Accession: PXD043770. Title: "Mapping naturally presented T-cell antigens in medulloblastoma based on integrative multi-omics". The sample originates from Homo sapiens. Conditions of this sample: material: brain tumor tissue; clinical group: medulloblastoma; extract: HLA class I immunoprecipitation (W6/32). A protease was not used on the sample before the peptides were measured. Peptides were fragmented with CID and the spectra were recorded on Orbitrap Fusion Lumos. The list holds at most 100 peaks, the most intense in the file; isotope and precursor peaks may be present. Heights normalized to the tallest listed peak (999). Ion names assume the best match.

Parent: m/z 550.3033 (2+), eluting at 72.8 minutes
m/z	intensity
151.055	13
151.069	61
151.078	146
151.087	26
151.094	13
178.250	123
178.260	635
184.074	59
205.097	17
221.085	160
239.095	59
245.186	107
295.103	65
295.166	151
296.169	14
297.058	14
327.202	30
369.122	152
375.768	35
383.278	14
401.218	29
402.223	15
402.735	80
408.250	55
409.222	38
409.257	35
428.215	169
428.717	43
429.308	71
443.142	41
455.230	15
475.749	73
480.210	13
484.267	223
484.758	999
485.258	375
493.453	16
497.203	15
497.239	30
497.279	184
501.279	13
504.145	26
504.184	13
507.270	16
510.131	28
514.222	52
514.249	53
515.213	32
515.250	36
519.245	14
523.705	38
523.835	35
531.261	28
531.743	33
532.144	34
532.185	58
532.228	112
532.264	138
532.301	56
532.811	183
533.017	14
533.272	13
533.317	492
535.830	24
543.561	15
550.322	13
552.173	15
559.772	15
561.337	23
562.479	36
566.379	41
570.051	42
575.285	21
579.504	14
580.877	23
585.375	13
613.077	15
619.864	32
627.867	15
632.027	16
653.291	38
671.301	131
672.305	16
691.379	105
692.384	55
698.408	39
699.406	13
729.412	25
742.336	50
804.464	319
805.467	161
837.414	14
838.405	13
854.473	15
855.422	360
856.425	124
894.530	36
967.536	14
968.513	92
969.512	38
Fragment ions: y2 245.186, y4 429.308, y7 729.412, b6 671.301, b7 742.336, b8 855.422, b9 968.513, b6-H2O 653.291, b8-H2O 837.414, b6 iso1 672.305, b8 iso1 856.425, b9 iso1 969.512
Possible sequences:
#1 QEIDGQALLL, 85%
#2 VDEQQAALLI, 5%
More than one peptide fits the precursor and some of the fragments.
Modified residues: none
Explained intensity: 13%
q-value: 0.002